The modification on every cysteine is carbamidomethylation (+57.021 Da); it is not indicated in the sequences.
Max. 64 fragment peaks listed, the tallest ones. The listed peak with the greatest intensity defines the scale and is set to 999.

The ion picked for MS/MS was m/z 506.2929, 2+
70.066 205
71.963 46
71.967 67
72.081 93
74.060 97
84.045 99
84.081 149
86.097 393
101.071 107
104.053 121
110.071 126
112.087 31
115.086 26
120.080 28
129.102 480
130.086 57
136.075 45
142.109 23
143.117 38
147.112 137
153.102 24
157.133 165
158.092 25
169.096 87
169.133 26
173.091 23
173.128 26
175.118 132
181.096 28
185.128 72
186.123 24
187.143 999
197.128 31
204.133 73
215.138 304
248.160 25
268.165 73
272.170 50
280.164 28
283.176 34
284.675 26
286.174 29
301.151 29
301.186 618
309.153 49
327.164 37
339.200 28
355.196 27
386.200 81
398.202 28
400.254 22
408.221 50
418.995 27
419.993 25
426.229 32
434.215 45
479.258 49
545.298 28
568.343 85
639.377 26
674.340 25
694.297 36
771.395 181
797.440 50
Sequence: TLASAPAVPGK (prob. 99%)
Calculated mass: 1010.5760 Da
Precursor error: -4.7 ppm
Explained intensity: 71%
Organism: Nitrospira moscoviensis
Assigned peaks:
70.066 P immonium
72.081 V immonium
74.060 a1
84.081 K-NH3 immonium
86.097 L/I immonium
129.102 y1-H2O
130.086 y1-NH3
147.112 y1
157.133 LA-CO internal
169.096 AP internal
185.128 LA internal
186.123 y2-H2O
187.143 a2
197.128 b2-H2O
204.133 y2
215.138 b2
268.165 b3-H2O
283.176 y3-H2O
284.675 y6++
286.174 b3
301.186 y3
327.164 ASAP internal
339.200 APAV internal
355.196 b4-H2O
400.254 y4
426.229 b5-H2O
568.343 y6
639.377 y7
797.440 y9

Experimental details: Source species: Nitrospira moscoviensis. The sample: run type: fraction series; strain: M-1; genome: NZ_CP011801.1; material: cells; medium: NOB mineral salts medium with nitrite; setting: membrane bioreactor, steady state; extract: soluble protein fraction, high pH reversed-phase fractionated; fraction: high pH fraction 3. Proteins were digested with trypsin. The measurements were made on Q Exactive.